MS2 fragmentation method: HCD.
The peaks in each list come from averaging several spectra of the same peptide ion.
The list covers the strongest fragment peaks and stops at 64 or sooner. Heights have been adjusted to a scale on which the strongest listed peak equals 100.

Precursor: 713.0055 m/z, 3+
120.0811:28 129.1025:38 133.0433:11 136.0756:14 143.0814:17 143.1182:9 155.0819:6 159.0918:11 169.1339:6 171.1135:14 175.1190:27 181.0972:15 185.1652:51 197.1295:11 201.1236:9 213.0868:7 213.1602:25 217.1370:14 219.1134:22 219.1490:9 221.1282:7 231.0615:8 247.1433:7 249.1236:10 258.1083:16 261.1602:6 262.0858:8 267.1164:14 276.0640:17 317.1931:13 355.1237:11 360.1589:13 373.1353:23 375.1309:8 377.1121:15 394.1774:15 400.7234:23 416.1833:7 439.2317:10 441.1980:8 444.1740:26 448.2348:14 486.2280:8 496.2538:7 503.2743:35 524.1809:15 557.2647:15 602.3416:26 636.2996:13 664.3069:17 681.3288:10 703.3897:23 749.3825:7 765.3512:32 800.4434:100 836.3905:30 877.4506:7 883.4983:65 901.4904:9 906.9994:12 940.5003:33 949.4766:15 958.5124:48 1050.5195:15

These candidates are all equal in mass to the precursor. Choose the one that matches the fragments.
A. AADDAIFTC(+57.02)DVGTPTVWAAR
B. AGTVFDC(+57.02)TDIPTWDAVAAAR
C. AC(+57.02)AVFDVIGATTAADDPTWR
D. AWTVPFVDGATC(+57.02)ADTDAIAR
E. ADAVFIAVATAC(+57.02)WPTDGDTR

AADDAIFTC(+57.02)DVGTPTVWAAR, labeled A. Matched b and y ions: 13 for A, 2 for B, 2 for C, 1 for D and 3 for E.

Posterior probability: 0.99
Matched peaks: 120.08 is immonium F | 133.04 is immonium C(cam) | 143.08 is b2 | 159.09 is immonium W | 175.12 is y1 | 201.12 is internal TV | 221.13 is internal FT-CO | 231.06 is internal DD | 249.12 is internal FT | 258.11 is b3 | 261.16 is internal IF | 262.09 is internal TC(+57.02) | 276.06 is internal C(+57.02)D | 317.19 is y3 | 355.12 is b4-H2O | 373.14 is b4 | 375.13 is internal C(+57.02)DV | 377.11 is internal TC(+57.02)D | 400.72 is y7++ | 416.18 is a5 | 444.17 is b5 | 503.27 is y4 | 524.18 is internal FTC(+57.02)D | 602.34 is y5 | 703.39 is y6 | 800.44 is y7 | 901.49 is y8 | 940.50 is y9-H2O | 958.51 is y9